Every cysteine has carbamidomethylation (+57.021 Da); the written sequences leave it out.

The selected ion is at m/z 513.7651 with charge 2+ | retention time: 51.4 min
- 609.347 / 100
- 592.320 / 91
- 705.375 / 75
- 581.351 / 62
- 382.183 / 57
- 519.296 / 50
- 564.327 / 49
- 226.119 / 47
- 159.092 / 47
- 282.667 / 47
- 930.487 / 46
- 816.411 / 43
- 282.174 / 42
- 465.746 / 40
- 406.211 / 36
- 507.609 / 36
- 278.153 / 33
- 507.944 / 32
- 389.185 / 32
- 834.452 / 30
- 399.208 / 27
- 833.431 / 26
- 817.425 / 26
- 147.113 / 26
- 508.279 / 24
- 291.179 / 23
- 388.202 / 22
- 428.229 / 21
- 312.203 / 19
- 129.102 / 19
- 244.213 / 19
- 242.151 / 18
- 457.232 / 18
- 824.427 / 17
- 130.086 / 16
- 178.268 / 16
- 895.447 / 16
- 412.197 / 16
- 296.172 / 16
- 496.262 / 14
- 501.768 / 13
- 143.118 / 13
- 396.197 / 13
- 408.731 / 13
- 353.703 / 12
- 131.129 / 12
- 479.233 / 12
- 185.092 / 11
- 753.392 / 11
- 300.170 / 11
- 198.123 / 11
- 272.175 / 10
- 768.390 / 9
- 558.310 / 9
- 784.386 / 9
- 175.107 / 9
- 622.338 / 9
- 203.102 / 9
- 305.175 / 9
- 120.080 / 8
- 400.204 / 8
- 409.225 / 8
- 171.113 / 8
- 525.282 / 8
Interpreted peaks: 147.113 = y1 +K, 519.296 = y4 +VWS, 753.392 = y6 +FS, 824.427 = y7 +A, 203.102 = b2 +TT, 129.102 = y1-H2O, 130.086 = y1-NH3, 185.092 = b2-H2O, 175.107 = a2, 120.080 = imm. F, 159.092 = imm. W
Sequences that fit:
#1 TTAFSVWSK 90%
Modified residues: none; Elemental formula: C48H71N11O14; Calculated mass: 1025.5182 Da; Error: -2.5 ppm; Matched intensity: 14%; Bond coverage: 4 of 8; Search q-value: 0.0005; From protein: Endosome/lysosome-associated apoptosis and autophagy regulator 1 (Elapor1, A2AFS3); Taxon: Mus musculus
Likely interfering peptide: QNRPIPQWIQMK [z=3] - 278.153 = y2, 399.208 = b3, 406.211 = y3, 496.262 = b4, 609.347 = b5, 705.375 = y5, 833.431 = y6, 834.452 = b7, 930.487 = y7

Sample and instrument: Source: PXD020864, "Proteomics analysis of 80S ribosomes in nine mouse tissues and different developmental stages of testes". The sample was obtained from Mus musculus. Experimental condition: material: testis; time: adult; extract: 80S ribosome (monosome) proteins. enzyme=trypsin. Fragment spectra were generated by HCD and measured on Orbitrap Fusion Lumos.